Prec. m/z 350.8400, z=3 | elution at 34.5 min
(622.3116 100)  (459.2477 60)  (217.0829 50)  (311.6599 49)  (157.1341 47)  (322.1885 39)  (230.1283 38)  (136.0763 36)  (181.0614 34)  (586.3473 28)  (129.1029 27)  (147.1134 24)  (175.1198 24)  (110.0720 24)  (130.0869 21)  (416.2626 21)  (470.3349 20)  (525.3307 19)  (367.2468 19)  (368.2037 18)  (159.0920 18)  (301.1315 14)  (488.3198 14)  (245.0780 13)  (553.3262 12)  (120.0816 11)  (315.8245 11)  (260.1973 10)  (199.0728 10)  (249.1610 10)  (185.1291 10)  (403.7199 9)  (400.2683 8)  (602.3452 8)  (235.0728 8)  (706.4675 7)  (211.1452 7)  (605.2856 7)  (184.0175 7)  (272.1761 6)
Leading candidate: DEAIYHFR
Posterior probability: 99%
Calculated monoisotopic mass: 1049.4930 Da
Share of listed intensity explained: 61%
Bond coverage: 6 of 7
From protein: Complex I intermediate-associated protein 30, mitochondrial (NDUFAF1, Q9Y375)
Protein positions: 88-95
Protein's organism: Homo sapiens
Order not fixed by the main ion series: D1-E2
Assigned peaks:
(622.3116 100)[y4]  (459.2477 60)[y3]  (217.0829 50)[a2]  (311.6599 49)[y4^2]  (157.1341 47)[internal AI-CO]  (322.1885 39)[y2]  (230.1283 38)[y3^2]  (136.0763 36)[immonium Y]  (181.0614 34)[none]  (586.3473 28)[none]  (129.1029 27)[none]  (147.1134 24)[none]  (175.1198 24)[y1]  (110.0720 24)[immonium H]  (130.0869 21)[none]  (416.2626 21)[none]  (470.3349 20)[none]  (525.3307 19)[none]  (367.2468 19)[none]  (368.2037 18)[y5^2]  (159.0920 18)[none]  (301.1315 14)[internal YH]  (488.3198 14)[none]  (245.0780 13)[b2]  (553.3262 12)[none]  (120.0816 11)[immonium F]  (315.8245 11)[none]  (260.1973 10)[none]  (199.0728 10)[none]  (249.1610 10)[none]  (185.1291 10)[internal AI]  (403.7199 9)[y6^2]  (400.2683 8)[none]  (602.3452 8)[none]  (235.0728 8)[none]  (706.4675 7)[none]  (211.1452 7)[none]  (605.2856 7)[y4-NH3]  (184.0175 7)[none]  (272.1761 6)[none]

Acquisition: Taxonomy: Homo sapiens. Peptides were generated by digestion with trypsin. Method used for fragmentation: HCD.